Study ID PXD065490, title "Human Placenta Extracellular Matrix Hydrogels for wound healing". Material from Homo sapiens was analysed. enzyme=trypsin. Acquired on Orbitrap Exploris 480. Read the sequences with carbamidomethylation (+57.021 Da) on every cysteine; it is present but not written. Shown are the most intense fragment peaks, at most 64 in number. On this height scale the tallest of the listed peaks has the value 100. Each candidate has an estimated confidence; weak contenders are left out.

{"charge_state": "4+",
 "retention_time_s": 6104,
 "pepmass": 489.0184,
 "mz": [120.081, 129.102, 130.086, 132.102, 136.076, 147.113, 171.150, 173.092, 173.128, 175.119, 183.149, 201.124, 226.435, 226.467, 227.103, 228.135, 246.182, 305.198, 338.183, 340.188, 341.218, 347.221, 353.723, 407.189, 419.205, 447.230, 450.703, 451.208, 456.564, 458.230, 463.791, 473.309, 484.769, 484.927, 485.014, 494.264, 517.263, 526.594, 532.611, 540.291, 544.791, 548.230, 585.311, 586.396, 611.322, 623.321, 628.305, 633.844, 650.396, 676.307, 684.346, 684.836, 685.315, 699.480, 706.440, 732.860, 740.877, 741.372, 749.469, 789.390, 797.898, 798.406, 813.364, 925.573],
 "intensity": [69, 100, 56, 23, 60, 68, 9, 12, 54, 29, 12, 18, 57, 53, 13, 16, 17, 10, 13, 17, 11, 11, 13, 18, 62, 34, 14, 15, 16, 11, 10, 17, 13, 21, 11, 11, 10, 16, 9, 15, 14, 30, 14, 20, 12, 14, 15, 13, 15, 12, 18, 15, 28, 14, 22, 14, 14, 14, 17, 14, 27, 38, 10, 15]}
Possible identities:
#1 RFDEHQSKPEILNLVK [secure]
Molecular formula: C87H141N25O26
Mass error: -1.8 ppm
Matched intensity: 49%
Bond coverage: 11 of 15
Protein match: Collagen alpha-3(VI) chain (COL6A3, P12111)
Organism: Homo sapiens
Identified fragments: {"y1-18": 129.102, "imm. F": 120.081, "y1": 147.113, "b3": 419.205, "y1-17": 130.086, "b13^2 iso1": 798.406, "b5": 685.315, "b13^2": 797.898, "y5": 586.396, "b11^2": 684.346, "b6^2": 407.189, "y2": 246.182, "y4": 473.309, "int. PEI": 340.188, "b11^3": 456.564, "y8": 925.573, "b7^2 iso1": 451.208, "y6": 699.480, "b12^2 iso1": 741.372, "b12^2": 740.877, "b13-17^2": 789.390, "b7^2": 450.703, "p-17^4": 484.769, "b12^3": 494.264, "int. ILN": 341.218, "b6": 813.364}